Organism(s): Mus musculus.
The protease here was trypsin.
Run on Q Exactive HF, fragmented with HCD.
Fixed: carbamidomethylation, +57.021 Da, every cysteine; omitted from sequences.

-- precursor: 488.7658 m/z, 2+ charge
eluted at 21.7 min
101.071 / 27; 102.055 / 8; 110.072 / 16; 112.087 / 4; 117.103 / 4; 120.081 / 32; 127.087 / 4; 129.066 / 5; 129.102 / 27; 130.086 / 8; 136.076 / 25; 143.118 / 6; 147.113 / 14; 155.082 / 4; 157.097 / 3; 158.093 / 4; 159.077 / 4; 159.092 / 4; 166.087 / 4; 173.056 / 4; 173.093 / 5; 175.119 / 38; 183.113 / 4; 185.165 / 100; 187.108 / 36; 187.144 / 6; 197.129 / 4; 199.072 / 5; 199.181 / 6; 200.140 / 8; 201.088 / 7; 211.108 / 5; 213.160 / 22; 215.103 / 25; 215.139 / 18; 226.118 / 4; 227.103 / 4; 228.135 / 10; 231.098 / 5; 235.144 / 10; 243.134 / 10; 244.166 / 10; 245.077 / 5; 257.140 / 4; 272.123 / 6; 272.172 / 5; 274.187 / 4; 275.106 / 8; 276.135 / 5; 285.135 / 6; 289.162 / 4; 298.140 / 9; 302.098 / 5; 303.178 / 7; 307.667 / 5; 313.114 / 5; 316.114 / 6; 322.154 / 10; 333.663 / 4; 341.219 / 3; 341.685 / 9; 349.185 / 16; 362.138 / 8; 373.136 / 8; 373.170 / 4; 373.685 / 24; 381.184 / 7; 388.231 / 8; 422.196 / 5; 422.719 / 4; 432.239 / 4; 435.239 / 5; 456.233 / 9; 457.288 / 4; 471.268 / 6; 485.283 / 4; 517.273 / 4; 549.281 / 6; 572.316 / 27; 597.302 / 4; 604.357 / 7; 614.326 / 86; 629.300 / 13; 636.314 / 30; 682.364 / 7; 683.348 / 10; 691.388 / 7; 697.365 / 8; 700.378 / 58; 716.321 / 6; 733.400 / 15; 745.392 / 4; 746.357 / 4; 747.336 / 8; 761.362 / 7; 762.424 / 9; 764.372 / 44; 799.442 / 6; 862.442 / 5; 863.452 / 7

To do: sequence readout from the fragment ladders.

The precursor's neutral mass is 975.517 Da, given m/z 488.7658 and charge 2+.

y series, reading in from the C-terminus, initial value water plus a proton (19.018):
y1 175.119: +156.101 = R
y2 322.154: +147.035 = M(+15.99)
y3 435.239: +113.085 = L/I
y4 549.281: +114.042 = N
y5 636.314: +87.033 = S
y6 764.372: +128.058 = Q
Whole peptide (MH+) minus the last y ion: 212.15 = a gap (could be L/I + V, in either order)

In the b series, reading runs from the N-terminus and begins at a proton (1.007):
b2 213.160: +212.153 = a gap (could be L/I + V, in either order)
b3 341.219: +128.059 = Q

So far the sequence reads [gap 212.153]QSNLM[Oxidation]R, with masses in place of the unread parts. Leu and Ile weigh the same, so both are written L.

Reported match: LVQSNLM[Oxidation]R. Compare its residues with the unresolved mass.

212.153: LV, 212.152 by calculation
Calculated mass 975.517 Da; observed 975.517 Da.

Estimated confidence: near certain, 99%
Marked peaks:
y1	175.12
y2	322.15
y3	435.24
y4	549.28
y5	636.31
y6	764.37
b2	213.16
b3	341.22
y1-NH3	158.09
y4-CH4SO	485.28
y5-CH4SO	572.32
y6-CH4SO	700.38
y6-H2O	746.36
y6-H2O++	373.69
y7-CH4SO	799.44
a2	185.17
imm(Q)	101.07
imm(R-NH3)	112.09
Likely interfering peptide: DVM[Oxidation]PEVNR, charge 2, m/z 488.23; its peaks: b2 215.10, y2 289.16, b3 362.14, y3 388.23, y4 517.27, y5 614.33, y6 761.36